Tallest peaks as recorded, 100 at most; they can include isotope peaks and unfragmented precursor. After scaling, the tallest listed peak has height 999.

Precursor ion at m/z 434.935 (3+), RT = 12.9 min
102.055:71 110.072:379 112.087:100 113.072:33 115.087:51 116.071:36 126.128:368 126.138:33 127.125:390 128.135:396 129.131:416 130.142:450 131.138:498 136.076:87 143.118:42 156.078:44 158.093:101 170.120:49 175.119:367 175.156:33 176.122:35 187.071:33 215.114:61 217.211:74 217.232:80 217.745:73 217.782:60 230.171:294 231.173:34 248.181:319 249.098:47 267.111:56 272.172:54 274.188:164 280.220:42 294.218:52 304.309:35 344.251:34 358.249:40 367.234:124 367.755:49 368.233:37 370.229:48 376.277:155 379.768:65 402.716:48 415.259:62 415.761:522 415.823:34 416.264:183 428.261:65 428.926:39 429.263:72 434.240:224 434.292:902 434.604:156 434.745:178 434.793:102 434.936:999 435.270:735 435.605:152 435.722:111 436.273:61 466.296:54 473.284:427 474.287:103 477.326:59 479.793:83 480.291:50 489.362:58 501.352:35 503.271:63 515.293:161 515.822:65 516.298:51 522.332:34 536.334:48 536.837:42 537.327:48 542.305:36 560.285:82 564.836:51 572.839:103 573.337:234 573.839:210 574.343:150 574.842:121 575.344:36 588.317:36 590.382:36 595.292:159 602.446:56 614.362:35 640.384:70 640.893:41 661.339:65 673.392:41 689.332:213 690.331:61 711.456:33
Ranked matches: {"[+229.1629]-K[+229.1629]QN[+0.9840]GAIGR": "98%"}
Mods: a TMT 6/10/11-plex tag on the N-terminus, a TMT 6/10/11-plex tag on K1 and deamidation on N3
Theoretical neutral mass: 1301.7821 Da
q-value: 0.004
Species: Rattus norvegicus
Matched peaks: Imm-R-17 at 112.087, reporter ion at 126.128, reporter ion at 127.125, reporter ion at 128.135, reporter ion at 129.131, reporter ion at 130.142, reporter ion at 131.138, y1-17 at 158.093, y1 at 175.119, y1+i at 176.122, y2-17 at 215.114, cleaved tag at 230.171, cleaved tag+i at 231.173, b1^2 at 294.218, b2^2 at 358.249, b3^2 at 415.761, b3^2+i at 416.264, prec-18^3 at 428.926, prec-17^3 at 429.263, prec^3 at 434.936, prec^3+i at 435.270, prec^3+2i at 435.605, y5 at 473.284, y5+i at 474.287, b5^2 at 479.793, b5^2+i at 480.291, b6^2 at 536.334, b6^2+i at 536.837, b7^2 at 564.836, y6 at 588.317

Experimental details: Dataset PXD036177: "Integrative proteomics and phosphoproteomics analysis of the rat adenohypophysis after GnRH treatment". The sample originates from Rattus norvegicus. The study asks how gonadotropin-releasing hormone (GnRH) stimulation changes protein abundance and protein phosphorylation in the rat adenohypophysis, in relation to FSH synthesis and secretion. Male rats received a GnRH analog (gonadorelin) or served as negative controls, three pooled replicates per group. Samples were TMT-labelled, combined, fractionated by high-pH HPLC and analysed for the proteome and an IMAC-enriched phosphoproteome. The proteins were cleaved with trypsin. Note that the data were acquired on Q Exactive HF with HCD fragmentation.